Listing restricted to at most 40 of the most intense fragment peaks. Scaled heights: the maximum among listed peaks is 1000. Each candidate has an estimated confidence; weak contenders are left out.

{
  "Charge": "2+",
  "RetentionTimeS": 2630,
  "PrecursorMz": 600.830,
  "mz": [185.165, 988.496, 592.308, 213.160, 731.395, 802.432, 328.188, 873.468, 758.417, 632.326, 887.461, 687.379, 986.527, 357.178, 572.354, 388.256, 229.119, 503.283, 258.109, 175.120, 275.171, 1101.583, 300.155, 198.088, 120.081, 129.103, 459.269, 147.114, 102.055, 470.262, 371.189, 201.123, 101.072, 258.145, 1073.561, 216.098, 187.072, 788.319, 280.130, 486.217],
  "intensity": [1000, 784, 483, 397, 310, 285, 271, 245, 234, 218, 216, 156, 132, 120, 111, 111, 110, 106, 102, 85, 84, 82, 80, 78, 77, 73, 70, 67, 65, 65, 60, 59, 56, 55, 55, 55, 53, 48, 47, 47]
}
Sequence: VLDAAVEDLQK
How sure: 0.99
PTMs: none; Chemical formula: C52H89N13O19; Calculated monoisotopic mass: 1199.6398 Da; Cleavages seen: 10 of 10; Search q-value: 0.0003; Observed mass: 1199.645 Da
Assigned peaks:
147.11,y(1)
275.17,y(2)
388.26,y(3)
503.28,y(4)
632.33,y(5)
731.40,y(6)
802.43,y(7)
873.47,y(8)
988.50,y(9)
1101.58,y(10)
213.16,b(2)
328.19,b(3)
470.26,b(5)
129.10,y(1)-H2O
258.15,y(2)-NH3
185.17,a(2)
187.07,int(DA)
201.12,int(LD-CO)
229.12,int(LD)
258.11,int(DAA)
300.16,int(LDA)
357.18,int(DLQ)
486.22,int(EDLQ)
101.07,Q immonium
102.06,E immonium

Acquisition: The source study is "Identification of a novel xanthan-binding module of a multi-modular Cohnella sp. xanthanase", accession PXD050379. Sampled organism(s): Cohnella sp. Digestion protease: trypsin. Spectra were acquired by HCD fragmentation; the instrument was Q Exactive HF.